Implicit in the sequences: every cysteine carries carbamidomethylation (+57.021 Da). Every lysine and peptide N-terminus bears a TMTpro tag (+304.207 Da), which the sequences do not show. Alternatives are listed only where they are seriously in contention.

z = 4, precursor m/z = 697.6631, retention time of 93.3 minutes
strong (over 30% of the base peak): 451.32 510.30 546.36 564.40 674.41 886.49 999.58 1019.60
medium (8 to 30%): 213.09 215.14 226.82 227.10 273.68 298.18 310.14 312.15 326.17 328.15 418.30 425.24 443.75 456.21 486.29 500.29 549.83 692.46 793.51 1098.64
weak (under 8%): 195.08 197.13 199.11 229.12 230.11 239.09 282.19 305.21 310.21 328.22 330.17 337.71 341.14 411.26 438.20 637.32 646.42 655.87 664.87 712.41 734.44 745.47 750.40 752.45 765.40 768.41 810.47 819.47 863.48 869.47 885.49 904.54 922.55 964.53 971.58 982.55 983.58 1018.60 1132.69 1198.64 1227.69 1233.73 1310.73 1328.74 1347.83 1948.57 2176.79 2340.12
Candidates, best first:
1. LQQPDIVETLITLPETQLK (prob. 0.99)
Mods: only the fixed ones
Molecular formula: C114[13C]14H217N25[15N]4O38
Theoretical neutral mass: 2786.6290 Da
Matched intensity: 78%
Bonds covered: 16 of 18
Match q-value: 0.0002
Precursor neutral mass: 2786.623 Da
Order not fixed by the main ion series: P4-D5
Peak labels: internal TL-H2O = 197.13; internal PE-CO = 199.11; internal PD = 213.09; internal TL = 215.14; internal PE = 227.10; internal DI = 229.12; internal TQ = 230.11; intact tag = 305.21; internal PET-H2O = 310.14; internal TLI-H2O = 310.21; internal VET-H2O = 312.15; internal PDI = 326.17; internal PET = 328.15; internal TLI = 328.22; internal VET = 330.17; internal QPD = 341.14; b1 = 418.30; internal PDIV = 425.24; y1 = 451.32; internal PETQ = 456.21; y6^2+ = 510.30; b2 = 546.36; y2 = 564.40; a3 = 646.42; b3 = 674.41; y3 = 692.46; y4 = 793.51; b5-NH3 = 869.47; b5 = 886.49; y5-H2O = 904.54; y5 = 922.55; a6 = 971.58; b6-NH3 = 982.55; b6 = 999.58; y6 = 1019.60; b7 = 1098.64; y7 = 1132.69; b8 = 1227.69; y8 = 1233.73; b9-H2O = 1310.73; b9 = 1328.74

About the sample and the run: Proteins were digested with trypsin. For these measurements the instrument was Orbitrap Fusion Lumos.